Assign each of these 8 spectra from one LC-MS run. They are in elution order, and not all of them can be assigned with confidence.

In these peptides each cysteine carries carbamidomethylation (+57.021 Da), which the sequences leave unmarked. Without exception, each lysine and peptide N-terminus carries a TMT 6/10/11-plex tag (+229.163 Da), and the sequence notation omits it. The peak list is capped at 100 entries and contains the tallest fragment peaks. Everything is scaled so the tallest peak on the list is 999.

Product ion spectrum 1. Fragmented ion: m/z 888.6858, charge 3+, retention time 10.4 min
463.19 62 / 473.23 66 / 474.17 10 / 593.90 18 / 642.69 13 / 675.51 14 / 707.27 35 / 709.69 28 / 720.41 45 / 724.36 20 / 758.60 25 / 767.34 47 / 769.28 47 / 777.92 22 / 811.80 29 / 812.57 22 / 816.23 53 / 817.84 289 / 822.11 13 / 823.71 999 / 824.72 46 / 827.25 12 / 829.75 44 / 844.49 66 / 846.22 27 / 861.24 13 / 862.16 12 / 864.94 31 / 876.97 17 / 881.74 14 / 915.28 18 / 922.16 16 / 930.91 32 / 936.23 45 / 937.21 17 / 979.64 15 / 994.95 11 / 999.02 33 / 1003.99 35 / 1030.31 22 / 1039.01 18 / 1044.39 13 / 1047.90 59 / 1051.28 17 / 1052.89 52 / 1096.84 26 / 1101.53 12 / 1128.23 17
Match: QNGSNDS[+79.9663]DRYS[+79.9663]DNDEDSK
Confidence: 60%
Alternatives: QNGS[+79.9663]NDSDRYS[+79.9663]DNDEDSK (25%)
These differ only in where the modification sits.
Labelled peaks for the leading candidate:
463.19: y2
707.27: y4
720.41: y10-H3PO4^2
758.60: b11-H3PO4^2
769.28: y10^2
777.92: y11-H3PO4^2
817.84: y11-H2O^2
864.94: b12^2
936.23: y6
937.21: y6 13C
1047.90: y16-H3PO4^2
1096.84: y16^2

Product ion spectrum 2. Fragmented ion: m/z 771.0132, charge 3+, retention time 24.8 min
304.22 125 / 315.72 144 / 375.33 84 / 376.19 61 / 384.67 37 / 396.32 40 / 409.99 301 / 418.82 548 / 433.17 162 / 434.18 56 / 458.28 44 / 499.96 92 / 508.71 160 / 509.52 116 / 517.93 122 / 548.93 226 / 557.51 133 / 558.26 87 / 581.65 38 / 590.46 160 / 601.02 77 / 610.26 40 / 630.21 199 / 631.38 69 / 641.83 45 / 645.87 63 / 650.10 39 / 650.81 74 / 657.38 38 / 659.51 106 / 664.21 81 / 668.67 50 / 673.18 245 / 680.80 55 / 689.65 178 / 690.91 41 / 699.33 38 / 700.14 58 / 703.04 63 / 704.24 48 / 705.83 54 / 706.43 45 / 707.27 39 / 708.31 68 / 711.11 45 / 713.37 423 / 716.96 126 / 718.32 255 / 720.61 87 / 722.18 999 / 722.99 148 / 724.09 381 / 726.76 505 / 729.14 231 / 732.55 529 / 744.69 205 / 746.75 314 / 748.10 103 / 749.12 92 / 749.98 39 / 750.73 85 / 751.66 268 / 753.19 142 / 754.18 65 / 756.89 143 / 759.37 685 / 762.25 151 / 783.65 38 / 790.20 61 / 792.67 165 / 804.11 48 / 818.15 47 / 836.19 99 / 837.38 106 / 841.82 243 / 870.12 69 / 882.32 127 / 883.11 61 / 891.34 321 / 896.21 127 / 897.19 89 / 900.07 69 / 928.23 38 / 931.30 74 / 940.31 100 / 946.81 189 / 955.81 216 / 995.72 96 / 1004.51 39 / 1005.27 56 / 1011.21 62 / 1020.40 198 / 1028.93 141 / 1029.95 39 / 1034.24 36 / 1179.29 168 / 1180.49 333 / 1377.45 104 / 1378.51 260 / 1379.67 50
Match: ERDHS[+79.9663]PTPSVFNSDEER
Confidence: 80%
Alternatives: ERDHSPT[+79.9663]PSVFNSDEER (20%)
These differ only in where the modification sits.
Labelled peaks for the leading candidate:
304.22: y2
315.72: b3^2
375.33: y6^2 or b4-H2O^2
418.82: b5-H3PO4^2
433.17: y3
434.18: y3 13C
517.93: b7-H3PO4^2
590.46: y10^2
630.21: b3
631.38: b3 13C
689.65: y12^2
708.31: b10^2
713.37: b16^3
724.09: y13-H3PO4^2
790.20: b12-H3PO4^2
841.82: y14^2
882.32: b13^2
891.34: b14-H3PO4^2
896.21: y7
897.19: y7 13C
940.31: b14^2
955.81: b15-H3PO4^2
1004.51: b15^2
1377.45: y12

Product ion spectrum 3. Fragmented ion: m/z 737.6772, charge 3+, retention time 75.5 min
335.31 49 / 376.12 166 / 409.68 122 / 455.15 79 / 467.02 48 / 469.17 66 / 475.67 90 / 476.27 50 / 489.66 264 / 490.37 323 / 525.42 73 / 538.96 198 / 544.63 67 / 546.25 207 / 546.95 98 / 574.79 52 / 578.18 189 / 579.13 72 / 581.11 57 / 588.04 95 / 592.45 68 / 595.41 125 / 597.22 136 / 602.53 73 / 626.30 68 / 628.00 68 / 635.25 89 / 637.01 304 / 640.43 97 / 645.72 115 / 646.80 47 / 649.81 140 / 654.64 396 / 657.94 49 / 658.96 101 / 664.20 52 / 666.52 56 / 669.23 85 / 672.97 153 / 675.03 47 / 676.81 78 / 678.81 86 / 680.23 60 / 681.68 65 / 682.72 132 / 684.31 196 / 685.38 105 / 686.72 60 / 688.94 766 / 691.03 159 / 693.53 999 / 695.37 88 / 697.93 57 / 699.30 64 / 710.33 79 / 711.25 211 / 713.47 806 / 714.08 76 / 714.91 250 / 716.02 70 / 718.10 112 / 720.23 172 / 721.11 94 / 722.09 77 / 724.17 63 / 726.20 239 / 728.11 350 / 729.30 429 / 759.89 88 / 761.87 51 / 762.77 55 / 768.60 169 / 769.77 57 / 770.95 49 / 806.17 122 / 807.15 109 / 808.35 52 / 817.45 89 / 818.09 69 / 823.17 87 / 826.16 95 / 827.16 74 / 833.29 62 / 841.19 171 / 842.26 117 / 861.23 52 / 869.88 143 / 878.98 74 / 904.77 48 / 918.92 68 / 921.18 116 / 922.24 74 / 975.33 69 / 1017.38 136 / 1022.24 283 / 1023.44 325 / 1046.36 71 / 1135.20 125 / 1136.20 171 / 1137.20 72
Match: VAS[+79.9663]GSDLHLTDIDSDSNR
Confidence: 80%
Alternatives: VASGS[+79.9663]DLHLTDIDSDSNR (20%)
These differ only in where the modification sits.
Labelled peaks for the leading candidate:
376.12: y3
469.17: b3-H3PO4
489.66: b8-H3PO4^2
538.96: b8^2
546.25: b9-H3PO4^2
578.18: y5
579.13: y5 13C
595.41: b9^2
637.01: y11^2
645.72: b10^2
654.64: b11-H3PO4^2
693.53: y12^2
711.25: b5
759.89: b12^2
768.60: b13-H3PO4^2
806.17: y7
817.45: b13^2

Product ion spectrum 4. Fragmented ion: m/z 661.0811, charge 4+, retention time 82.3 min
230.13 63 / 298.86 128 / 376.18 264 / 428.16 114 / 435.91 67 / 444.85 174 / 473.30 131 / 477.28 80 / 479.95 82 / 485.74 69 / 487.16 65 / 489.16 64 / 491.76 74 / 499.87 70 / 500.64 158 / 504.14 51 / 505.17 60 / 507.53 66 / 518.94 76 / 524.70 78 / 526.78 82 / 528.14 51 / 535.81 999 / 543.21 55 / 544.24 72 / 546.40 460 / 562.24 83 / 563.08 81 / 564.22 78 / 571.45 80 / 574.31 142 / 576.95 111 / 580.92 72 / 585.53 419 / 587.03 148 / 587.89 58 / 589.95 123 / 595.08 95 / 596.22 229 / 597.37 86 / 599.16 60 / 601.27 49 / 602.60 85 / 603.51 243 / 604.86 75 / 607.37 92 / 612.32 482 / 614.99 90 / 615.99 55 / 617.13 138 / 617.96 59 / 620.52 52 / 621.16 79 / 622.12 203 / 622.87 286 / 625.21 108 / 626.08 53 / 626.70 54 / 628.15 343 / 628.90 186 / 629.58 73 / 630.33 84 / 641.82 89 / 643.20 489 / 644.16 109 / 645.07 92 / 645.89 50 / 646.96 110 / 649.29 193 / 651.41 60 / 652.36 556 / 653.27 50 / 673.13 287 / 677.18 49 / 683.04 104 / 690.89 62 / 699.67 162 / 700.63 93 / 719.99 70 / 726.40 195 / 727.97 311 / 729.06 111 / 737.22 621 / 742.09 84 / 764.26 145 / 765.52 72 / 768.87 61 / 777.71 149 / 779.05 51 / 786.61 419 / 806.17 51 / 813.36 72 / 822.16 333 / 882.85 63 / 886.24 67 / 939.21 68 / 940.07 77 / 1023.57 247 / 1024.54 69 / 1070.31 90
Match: S[+79.9663]PTM[+15.9949]EQAVQTASAHLPAPAPVGR
Confidence: 75%
Alternatives: SPT[+79.9663]M[+15.9949]EQAVQTASAHLPAPAPVGR (20%)
These differ only in where the modification sits.
Labelled peaks for the leading candidate:
298.86: y6^2
428.16: y4
535.81: b7^2
587.03: y12^2
595.08: b3
596.22: y6
597.37: y6 13C
649.29: y7-H2O or b9^2
673.13: y14^2
726.40: b11-H2O^2
737.22: y15^2
764.26: y8
765.52: b13-H3PO4^2
786.61: y16^2
822.16: y17^2
882.85: b14^2
939.21: b16-H3PO4^2
1070.31: b7

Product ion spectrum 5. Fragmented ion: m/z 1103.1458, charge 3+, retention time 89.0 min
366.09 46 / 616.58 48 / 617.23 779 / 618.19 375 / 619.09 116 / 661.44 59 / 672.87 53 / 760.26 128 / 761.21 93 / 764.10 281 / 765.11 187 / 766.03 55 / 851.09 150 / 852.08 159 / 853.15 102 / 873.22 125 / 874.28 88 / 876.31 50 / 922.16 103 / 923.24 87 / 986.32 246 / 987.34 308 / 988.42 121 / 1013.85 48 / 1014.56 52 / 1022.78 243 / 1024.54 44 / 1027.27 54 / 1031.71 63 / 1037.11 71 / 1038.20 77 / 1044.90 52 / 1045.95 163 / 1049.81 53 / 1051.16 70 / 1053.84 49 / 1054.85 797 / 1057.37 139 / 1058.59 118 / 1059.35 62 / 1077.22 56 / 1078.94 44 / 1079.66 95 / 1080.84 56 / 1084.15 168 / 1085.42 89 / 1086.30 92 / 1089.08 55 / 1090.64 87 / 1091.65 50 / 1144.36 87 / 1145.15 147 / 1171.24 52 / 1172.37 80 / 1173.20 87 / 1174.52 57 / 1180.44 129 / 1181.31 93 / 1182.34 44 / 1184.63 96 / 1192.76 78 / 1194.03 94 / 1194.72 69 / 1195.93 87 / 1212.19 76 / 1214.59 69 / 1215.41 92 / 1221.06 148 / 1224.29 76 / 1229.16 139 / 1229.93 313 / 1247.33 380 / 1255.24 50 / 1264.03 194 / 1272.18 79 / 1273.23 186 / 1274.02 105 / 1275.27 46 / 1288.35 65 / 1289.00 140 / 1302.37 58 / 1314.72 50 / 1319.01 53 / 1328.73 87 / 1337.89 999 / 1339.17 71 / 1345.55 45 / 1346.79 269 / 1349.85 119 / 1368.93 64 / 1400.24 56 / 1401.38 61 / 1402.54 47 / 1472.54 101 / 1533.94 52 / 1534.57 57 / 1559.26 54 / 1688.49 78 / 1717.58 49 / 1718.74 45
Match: ESQSVLIADGDGSEVS[+79.9663]DEEEASFPSEER
Confidence: 65%
Alternatives: ESQSVLIADGDGS[+79.9663]EVSDEEEASFPSEER (30%)
These differ only in where the modification sits.
Labelled peaks for the leading candidate:
617.23: y5
618.19: y5 13C
760.26: b5
764.10: y6
851.09: y7
873.22: b6
874.28: b6 13C
922.16: y8
986.32: b7
1051.16: y9
1057.37: b8
1079.66: b19-H3PO4^2
1144.36: b20-H3PO4^2 or a9
1172.37: b9
1180.44: y10
1181.31: y10 13C
1229.16: b21^2
1345.55: b24-H3PO4^2
1401.38: b12
1402.54: b12 13C

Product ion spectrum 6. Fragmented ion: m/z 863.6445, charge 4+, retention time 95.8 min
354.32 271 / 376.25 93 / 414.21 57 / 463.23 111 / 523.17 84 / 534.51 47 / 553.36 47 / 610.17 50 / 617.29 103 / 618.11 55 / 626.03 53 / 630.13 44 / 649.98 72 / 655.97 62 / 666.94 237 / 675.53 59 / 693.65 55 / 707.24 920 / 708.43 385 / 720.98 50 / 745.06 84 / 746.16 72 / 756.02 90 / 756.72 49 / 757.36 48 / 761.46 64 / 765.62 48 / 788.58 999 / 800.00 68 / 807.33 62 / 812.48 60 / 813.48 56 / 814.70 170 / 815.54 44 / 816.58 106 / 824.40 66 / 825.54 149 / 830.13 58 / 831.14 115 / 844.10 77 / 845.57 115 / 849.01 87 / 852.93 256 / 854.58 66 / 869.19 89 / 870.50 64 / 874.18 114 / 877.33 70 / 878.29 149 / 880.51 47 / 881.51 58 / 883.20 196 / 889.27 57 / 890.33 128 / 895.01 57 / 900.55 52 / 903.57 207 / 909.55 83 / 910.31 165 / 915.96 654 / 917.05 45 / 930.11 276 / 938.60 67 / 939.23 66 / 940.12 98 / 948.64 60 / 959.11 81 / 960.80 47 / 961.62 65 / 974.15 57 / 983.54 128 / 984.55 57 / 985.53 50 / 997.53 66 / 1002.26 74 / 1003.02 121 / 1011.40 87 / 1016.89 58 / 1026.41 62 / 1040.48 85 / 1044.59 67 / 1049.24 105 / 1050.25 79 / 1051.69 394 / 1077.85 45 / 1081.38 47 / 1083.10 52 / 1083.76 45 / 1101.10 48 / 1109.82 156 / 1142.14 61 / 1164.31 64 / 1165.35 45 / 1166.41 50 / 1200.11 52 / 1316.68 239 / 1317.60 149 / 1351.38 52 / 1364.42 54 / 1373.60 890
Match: AISEDSGCDS[+79.9663]VTDTEPEDERELPFSK
Confidence: 75%
Alternatives: AISEDS[+79.9663]GCDSVTDTEPEDERELPFSK (10%); AIS[+79.9663]EDSGCDSVTDTEPEDERELPFSK (5%)
These differ only in where the modification sits.
Labelled peaks for the leading candidate:
354.32: y4^2
376.25: y1
414.21: b2
463.23: y2
707.24: y4
708.43: y4 13C
788.58: y11^2
825.54: b14-H3PO4^2
852.93: y12^2
874.18: y20^3 or b14^2
890.33: b15-H3PO4^2
903.57: y13^2
930.11: b15-H2O^2
1011.40: y15^2
1109.82: b18^2
1316.68: b21^2

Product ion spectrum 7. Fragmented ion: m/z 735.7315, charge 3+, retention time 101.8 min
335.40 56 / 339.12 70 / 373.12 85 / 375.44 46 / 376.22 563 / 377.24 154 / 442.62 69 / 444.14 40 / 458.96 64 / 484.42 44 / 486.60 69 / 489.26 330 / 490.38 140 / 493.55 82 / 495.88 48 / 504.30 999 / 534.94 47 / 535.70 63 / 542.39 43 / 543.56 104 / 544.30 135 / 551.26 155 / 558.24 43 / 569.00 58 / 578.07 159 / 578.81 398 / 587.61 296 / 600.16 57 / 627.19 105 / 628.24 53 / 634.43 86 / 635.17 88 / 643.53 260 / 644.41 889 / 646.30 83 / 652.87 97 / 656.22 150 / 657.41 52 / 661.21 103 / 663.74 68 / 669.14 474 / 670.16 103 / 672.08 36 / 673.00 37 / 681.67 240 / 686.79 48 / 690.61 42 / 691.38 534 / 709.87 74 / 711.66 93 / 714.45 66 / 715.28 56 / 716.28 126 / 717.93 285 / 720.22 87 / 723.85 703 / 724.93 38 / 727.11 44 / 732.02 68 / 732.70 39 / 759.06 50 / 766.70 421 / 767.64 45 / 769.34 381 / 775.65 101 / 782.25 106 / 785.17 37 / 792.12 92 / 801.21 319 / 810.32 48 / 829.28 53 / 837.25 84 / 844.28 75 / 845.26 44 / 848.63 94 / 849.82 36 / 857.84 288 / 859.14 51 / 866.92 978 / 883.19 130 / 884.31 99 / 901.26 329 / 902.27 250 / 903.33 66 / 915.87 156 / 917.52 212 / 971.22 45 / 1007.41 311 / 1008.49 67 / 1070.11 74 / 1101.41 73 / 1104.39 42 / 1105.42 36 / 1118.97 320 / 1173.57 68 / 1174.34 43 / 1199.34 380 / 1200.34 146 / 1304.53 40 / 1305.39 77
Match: TGSLQLSSTSIGTSS[+79.9663]LK
Confidence: 70%
Alternatives: TGSLQLSSTSIGTS[+79.9663]SLK (10%); TGSLQLSSTSIGT[+79.9663]SSLK (10%)
These differ only in where the modification sits.
Labelled peaks for the leading candidate:
376.22: y1
377.24: y1 13C
489.26: y2
490.38: y2 13C
551.26: y8^2
558.24: y3-H3PO4
652.87: b11^2
656.22: y3
657.41: y3 13C
681.67: b12^2
716.28: b5
732.02: b13^2
775.65: b14^2
829.28: b6
844.28: y5
845.26: y5 13C
866.92: b16-H3PO4^2
901.26: y6
915.87: b16^2
1101.41: y8
1173.57: b10-H2O
1304.53: b11

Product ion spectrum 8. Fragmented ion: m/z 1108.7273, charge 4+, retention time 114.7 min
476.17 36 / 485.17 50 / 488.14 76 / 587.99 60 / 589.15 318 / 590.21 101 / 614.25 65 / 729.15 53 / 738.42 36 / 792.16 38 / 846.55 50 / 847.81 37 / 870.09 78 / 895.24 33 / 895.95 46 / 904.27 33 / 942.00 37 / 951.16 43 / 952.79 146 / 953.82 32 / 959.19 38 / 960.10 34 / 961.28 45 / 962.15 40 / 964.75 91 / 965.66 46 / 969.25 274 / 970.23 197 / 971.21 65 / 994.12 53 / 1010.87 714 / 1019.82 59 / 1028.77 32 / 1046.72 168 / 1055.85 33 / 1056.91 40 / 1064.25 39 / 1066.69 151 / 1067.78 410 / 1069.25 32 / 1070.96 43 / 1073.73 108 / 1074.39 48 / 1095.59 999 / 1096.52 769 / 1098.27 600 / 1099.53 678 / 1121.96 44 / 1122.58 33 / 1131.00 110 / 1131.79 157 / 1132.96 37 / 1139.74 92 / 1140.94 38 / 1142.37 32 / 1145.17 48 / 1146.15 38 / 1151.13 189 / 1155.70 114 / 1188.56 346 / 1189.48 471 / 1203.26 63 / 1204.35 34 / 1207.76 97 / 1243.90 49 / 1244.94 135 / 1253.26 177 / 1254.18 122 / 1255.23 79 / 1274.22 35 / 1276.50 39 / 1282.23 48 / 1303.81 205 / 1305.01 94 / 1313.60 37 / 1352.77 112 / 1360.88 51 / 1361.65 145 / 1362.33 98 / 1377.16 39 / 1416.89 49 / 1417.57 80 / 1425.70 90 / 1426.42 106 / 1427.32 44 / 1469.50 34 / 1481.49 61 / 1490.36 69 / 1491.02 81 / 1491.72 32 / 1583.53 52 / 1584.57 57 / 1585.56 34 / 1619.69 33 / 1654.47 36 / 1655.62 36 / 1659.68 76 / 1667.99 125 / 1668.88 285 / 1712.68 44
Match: EETPPSVEPEEEEDTEDAGLDDWEAMAS[+79.9663]DEEREK
Confidence: 99%
Labelled peaks:
589.15: b3
590.21: b3 13C
952.79: y13^2
969.25: b7
970.23: b7 13C
1066.69: y15^2
1095.59: y16^2
1098.27: b8
1131.00: y17^2
1188.56: y18^2
1253.26: y19^2
1303.81: y20^2
1360.88: y21^2
1425.70: y22^2
1667.99: y26^2

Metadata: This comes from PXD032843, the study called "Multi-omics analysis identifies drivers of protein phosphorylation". Species of origin: Mus musculus. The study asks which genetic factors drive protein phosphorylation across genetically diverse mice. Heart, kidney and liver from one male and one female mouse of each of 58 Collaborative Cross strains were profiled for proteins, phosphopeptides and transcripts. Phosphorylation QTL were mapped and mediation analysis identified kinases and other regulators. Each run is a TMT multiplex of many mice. Urea lysis, reduction/alkylation, Lys-C/trypsin digestion, TMT16plex (heart, kidney) or TMT11plex (liver) labelling with pooled reference channel, Fe-NTA phosphopeptide enrichment; nanoLC on Orbitrap Eclipse/Lumos, SPS-MS3, FAIMS. Recorded for this sample: strain: Collaborative Cross strains (mixed in multiplex); material: liver; treatment: fasted 6 hours; extract: Fe-NTA phosphopeptide enrichment; multiplexed samples: male and female mice of 58 Collaborative Cross strains plus pooled reference. Enzymatic digestion was performed using trypsin. Fragmentation technique: CID. Fragment m/z values are accurate only to about 0.5.